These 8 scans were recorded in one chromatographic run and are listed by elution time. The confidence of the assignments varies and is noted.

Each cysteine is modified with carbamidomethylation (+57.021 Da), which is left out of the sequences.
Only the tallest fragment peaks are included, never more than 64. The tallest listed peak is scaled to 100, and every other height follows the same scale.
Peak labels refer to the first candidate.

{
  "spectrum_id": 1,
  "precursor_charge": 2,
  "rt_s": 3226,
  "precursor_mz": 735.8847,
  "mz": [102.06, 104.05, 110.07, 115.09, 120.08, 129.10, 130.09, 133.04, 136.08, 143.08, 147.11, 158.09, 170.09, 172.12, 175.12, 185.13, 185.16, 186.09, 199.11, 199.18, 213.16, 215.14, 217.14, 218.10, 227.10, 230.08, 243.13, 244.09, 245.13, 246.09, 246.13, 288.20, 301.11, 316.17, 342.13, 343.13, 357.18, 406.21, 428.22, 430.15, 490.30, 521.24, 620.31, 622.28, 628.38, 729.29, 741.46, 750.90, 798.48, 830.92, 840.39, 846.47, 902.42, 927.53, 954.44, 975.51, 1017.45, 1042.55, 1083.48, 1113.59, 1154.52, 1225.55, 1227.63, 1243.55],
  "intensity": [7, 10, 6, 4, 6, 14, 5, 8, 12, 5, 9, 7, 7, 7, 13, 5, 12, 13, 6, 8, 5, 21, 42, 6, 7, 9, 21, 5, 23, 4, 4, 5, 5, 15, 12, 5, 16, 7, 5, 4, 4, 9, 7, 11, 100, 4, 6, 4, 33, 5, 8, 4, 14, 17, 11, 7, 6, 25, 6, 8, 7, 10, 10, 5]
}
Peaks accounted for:
628.38 → y6
798.48 → y8
1042.55 → y10
243.13 → b2
215.14 → a2
927.53 → y9
357.18 → b3
186.09 → internal NA
175.12 → y1
1227.63 → y12
1113.59 → y11
102.06 → imm(E)
158.09 → y1-NH3
741.46 → y7
428.22 → b4
244.09 → internal EN
288.20 → y2
301.11 → internal NAD
185.13 → internal AI
430.15 → internal ENAD
Putative peptide: LENADEGIPATAIR picked at isotope +1 (99%)
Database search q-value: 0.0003

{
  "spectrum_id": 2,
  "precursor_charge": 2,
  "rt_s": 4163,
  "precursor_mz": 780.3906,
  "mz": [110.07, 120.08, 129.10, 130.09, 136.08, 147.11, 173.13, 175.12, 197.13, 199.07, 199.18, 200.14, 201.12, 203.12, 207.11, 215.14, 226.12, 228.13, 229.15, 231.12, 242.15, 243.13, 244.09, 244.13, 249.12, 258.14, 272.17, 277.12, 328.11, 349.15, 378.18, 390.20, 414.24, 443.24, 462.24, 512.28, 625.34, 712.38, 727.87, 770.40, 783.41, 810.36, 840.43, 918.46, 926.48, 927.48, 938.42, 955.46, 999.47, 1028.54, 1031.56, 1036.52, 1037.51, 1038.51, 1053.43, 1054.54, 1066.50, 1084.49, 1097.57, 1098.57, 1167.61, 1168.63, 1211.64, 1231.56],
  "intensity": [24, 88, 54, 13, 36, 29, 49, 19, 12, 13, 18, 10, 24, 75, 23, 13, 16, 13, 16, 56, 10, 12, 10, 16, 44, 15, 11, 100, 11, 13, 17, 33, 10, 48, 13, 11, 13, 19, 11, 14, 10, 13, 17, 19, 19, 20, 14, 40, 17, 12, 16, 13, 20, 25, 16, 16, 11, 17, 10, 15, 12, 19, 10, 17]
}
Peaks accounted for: none
Putative peptide: not identified

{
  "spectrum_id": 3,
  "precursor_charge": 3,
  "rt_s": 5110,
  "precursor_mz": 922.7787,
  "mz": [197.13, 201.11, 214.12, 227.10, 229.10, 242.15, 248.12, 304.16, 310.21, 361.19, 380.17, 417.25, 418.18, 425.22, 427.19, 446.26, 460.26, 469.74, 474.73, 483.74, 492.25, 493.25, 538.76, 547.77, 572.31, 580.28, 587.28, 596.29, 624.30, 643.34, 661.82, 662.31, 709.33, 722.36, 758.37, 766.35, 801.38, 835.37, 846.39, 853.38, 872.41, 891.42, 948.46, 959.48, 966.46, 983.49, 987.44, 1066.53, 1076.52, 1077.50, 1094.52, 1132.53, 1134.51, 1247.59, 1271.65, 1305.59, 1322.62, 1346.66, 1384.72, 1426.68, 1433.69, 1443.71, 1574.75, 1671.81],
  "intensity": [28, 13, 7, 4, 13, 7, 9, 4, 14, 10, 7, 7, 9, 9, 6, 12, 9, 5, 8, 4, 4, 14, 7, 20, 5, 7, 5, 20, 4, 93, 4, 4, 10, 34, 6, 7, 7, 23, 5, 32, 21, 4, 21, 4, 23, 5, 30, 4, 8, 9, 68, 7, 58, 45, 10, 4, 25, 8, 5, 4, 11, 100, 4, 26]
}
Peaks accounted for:
1443.71 → y12
643.34 → y5
1094.52 → b11
1134.51 → y9
1247.59 → y10
722.36 → y12^2
853.38 → b9
987.44 → y8
197.13 → internal PV
1671.81 → y14
1322.62 → b13
966.46 → b10
835.37 → b9-H2O
872.41 → y7
948.46 → b10-H2O
596.29 → b12^2
547.77 → b11^2
310.21 → internal PVL
493.25 → b5
229.10 → internal PM
201.11 → internal PM-CO
709.33 → b7
425.22 → internal PMPV
1077.50 → b11-NH3
418.18 → b9-H2O^2
1076.52 → b11-H2O
1346.66 → y11
474.73 → b10-H2O^2
766.35 → b8
580.28 → b6
417.25 → y3
242.15 → internal IQ
538.76 → b11-H2O^2
380.17 → b4
758.37 → y6
427.19 → b9^2
587.28 → b12-H2O^2
572.31 → internal PVLFD
891.42 → y15-H2O^2
227.10 → internal PE
1574.75 → y13
304.16 → y2
624.30 → y10^2
1066.53 → a11
1426.68 → y12-NH3
1305.59 → b13-NH3
483.74 → b10^2
661.82 → b13^2
Putative peptide: AGHNLSEGSIQPMPVLFDNDPELER picked at isotope +1 (99%)
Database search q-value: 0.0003

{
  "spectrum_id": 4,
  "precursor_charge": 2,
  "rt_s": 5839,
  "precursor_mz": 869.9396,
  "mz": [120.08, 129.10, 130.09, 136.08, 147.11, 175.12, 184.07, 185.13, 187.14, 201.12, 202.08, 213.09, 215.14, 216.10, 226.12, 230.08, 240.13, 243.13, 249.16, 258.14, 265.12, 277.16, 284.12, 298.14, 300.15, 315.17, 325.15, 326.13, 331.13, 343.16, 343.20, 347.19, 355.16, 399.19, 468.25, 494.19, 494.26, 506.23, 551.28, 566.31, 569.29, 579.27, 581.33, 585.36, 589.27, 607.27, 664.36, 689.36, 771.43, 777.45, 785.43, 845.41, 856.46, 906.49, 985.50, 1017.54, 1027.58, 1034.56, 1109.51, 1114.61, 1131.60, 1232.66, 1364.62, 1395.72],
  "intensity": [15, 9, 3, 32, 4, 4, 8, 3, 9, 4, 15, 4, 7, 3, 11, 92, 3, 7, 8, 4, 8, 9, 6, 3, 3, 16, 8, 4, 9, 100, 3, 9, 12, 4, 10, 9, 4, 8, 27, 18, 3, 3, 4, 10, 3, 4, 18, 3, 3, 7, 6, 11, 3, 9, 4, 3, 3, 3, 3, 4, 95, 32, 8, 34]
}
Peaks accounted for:
343.16 → b3
1131.60 → y10
230.08 → b2
1395.72 → y12
136.08 → imm(Y)
1232.66 → y11
551.28 → y5
566.31 → y10^2
664.36 → y6
315.17 → a3
120.08 → imm(F)
202.08 → a2
355.16 → internal PQE
226.12 → internal PQ
468.25 → internal PQEL
347.19 → y3
277.16 → internal IY
906.49 → y8
129.10 → y1-H2O
506.23 → b4
249.16 → internal IY-CO
325.15 → b3-H2O
265.12 → internal YT
777.45 → y7
215.14 → internal EL-CO
243.13 → internal EL
147.11 → y1
581.33 → internal PQELL
326.13 → b3-NH3
607.27 → b5
494.26 → y4
258.14 → y2-H2O
130.09 → y1-NH3
689.36 → y12-H2O^2
1034.56 → y9
589.27 → b5-H2O
Putative peptide: NDIYTPQELLGFAEK picked at isotope +1 (99%)
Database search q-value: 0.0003

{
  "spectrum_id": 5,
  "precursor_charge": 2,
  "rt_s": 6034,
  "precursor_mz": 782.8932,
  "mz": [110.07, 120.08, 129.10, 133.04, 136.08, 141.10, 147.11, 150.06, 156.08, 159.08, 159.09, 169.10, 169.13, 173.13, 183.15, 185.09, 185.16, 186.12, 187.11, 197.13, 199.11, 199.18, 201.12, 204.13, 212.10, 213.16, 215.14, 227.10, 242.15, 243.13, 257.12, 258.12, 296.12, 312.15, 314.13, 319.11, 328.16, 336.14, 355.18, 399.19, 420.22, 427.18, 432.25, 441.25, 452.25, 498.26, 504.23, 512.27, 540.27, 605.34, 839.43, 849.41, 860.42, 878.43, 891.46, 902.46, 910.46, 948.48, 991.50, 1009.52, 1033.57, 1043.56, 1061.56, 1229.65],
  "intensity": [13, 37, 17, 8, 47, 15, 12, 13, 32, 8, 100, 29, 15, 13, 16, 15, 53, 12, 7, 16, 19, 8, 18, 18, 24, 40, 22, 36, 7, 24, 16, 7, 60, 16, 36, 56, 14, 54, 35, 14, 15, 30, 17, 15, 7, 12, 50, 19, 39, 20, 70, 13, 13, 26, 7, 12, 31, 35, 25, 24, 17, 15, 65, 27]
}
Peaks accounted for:
159.09 → imm(W)
1061.56 → b10
336.14 → y2
185.16 → a2
504.23 → y4
213.16 → b2
948.48 → b9
355.18 → internal PAW
1229.65 → b12
605.34 → internal PLSHGI
1033.57 → a10
110.07 → imm(H)
150.06 → y1
891.46 → b8
Putative peptide: VLEDPLSHGIPAWM (80%)

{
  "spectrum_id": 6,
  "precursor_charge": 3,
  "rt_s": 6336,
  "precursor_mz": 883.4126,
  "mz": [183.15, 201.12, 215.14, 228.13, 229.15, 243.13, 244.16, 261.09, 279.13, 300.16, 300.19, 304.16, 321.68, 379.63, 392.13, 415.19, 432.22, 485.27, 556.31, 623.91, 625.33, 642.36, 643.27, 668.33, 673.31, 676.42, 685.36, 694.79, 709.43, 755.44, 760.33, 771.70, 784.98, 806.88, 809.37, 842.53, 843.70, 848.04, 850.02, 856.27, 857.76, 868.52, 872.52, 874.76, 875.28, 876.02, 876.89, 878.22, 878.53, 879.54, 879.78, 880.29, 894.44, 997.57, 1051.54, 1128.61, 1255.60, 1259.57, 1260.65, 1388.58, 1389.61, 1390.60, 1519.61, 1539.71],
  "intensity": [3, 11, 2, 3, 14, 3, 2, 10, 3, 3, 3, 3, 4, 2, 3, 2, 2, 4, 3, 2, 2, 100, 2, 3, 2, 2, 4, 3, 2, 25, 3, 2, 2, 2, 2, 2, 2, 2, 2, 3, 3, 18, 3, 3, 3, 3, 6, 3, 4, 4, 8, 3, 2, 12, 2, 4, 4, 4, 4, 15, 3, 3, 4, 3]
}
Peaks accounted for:
642.36 → y5
755.44 → y6
868.52 → y7
1388.58 → b14
997.57 → y8
201.12 → b2
261.09 → internal EM
321.68 → y5^2
1128.61 → y9
685.36 → b7
485.27 → b5
1519.61 → b15
300.19 → b3
668.33 → b7-NH3
304.16 → y2
392.13 → internal EMM
556.31 → b6
243.13 → internal EL
215.14 → internal EL-CO
625.33 → y5-NH3
432.22 → y3
415.19 → y3-NH3
Putative peptide: SLVNAAEN(+0.98)GDTDAEMMELLPLQER picked at isotope +1 (90%)

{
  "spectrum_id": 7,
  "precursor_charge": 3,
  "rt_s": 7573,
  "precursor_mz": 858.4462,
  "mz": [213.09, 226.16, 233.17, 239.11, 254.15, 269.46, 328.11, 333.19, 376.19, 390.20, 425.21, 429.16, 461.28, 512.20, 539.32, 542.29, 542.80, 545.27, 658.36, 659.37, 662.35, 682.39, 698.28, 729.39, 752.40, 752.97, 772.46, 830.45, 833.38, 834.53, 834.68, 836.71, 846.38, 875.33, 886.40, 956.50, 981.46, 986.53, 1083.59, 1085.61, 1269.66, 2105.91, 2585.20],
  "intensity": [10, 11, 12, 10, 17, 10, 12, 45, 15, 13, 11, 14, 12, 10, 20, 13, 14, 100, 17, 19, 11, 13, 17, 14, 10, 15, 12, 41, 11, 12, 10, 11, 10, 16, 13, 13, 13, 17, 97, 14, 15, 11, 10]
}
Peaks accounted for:
545.27 → y4
1083.59 → y10
333.19 → y2
830.45 → y7
539.32 → internal PGVTAL
659.37 → b6
658.36 → y5
986.53 → y9
254.15 → internal PGV
376.19 → internal FEV
1269.66 → y11
429.16 → internal PDDT
729.39 → y6
542.29 → y10^2
390.20 → b3
328.11 → internal PDD
772.46 → b7
233.17 → a2
213.09 → internal PD
Putative peptide: IFEVLGLPDDTTWPGVTALPDWK picked at isotope +3 (99%)
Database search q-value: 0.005

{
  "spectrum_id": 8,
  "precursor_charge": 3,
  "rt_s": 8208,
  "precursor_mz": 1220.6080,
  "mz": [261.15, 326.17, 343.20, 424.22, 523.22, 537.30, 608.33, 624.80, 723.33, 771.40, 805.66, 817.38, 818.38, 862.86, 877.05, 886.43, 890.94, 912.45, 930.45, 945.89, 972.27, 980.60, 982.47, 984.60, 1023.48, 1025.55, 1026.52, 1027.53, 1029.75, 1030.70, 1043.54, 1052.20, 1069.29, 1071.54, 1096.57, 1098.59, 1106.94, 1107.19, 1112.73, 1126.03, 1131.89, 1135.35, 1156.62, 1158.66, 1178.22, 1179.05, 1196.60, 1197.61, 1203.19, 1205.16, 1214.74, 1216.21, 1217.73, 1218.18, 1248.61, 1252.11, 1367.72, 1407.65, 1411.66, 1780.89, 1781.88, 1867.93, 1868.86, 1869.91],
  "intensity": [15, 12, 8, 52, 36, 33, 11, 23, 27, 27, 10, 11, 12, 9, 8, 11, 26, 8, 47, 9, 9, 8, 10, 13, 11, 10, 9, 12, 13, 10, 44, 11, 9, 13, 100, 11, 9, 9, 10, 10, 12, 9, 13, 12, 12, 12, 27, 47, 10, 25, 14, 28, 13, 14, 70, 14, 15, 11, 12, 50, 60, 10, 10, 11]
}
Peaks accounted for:
1096.57 → y9
1781.88 → y16 isotope
424.22 → y3
1780.89 → y16
930.45 → b8
1197.61 → y10
1043.54 → b9
523.22 → internal PYFD
537.30 → y4
771.40 → y6
723.33 → internal PYFDLS
890.94 → y16^2
1367.72 → y12
261.15 → y2
1252.11 → y22^2
1156.62 → b10
818.38 → b7 isotope
326.17 → internal PID
1027.53 → b9-NH3 isotope
817.38 → b7
608.33 → y5
886.43 → y7
1867.93 → y17
1026.52 → b9-NH3
343.20 → internal TQI
912.45 → b8-H2O
Putative peptide: EMLDVTQILLPYFDLSPDSNGLTPIDYAIYNK picked at isotope +1 (70%); else EMLDVTQILLPYFDLSPDSN(+0.98)GLTPIDYAIYNK (15%)
The extra dalton could be deamidation or an isotope peak.

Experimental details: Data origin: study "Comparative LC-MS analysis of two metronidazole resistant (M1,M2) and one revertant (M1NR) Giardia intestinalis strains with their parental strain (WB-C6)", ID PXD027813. Source species: Giardia lamblia ATCC 50803. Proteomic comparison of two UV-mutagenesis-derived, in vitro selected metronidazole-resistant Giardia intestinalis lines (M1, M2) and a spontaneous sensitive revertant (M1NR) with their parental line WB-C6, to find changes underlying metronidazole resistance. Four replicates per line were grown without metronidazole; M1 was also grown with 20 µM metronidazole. Conditions of this sample: material: trophozoite cells; medium: TYI-S-33; strain: WB-C6; genotype: parental, metronidazole sensitive. The protein sample was treated with trypsin for digestion. MS2 spectra: HCD, acquired on Q Exactive Plus.